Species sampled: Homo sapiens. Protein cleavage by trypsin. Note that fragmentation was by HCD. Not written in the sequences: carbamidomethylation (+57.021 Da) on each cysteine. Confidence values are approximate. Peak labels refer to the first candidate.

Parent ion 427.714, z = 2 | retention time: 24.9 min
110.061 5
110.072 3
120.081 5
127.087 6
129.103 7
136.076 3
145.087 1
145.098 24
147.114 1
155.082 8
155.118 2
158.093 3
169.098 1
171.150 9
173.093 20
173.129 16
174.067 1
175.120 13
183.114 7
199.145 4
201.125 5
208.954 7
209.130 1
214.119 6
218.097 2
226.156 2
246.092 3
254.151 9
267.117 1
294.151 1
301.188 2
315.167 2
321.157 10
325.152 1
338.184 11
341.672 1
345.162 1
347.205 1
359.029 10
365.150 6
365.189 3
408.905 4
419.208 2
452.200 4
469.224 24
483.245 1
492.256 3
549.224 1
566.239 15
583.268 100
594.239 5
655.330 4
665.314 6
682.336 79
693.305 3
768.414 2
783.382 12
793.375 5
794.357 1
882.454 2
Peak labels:
Y immonium: 136.076
a2: 145.098
b2-H2O: 155.082
y1-NH3: 158.093
b2: 173.093
int TV-CO: 173.129
y1: 175.120
int TV-H2O: 183.114
int TV: 201.125
int VN: 214.119
int NM-CO: 218.097
int NM: 246.092
b3-H2O: 254.151
int TVN: 315.167
y2-NH3: 321.157
y2: 338.184
y5^2: 341.672
int VNM: 345.162
y3-NH3: 452.200
y3: 469.224
y4-NH3: 566.239
y4: 583.268
y5-NH3: 665.314
y5: 682.336
y6: 783.382
Suggested sequence: ATVNMYR [0.99]
Mods: none
Intensity explained: 77%
Bonds covered: 6 of 6
Observed mass: 853.413 Da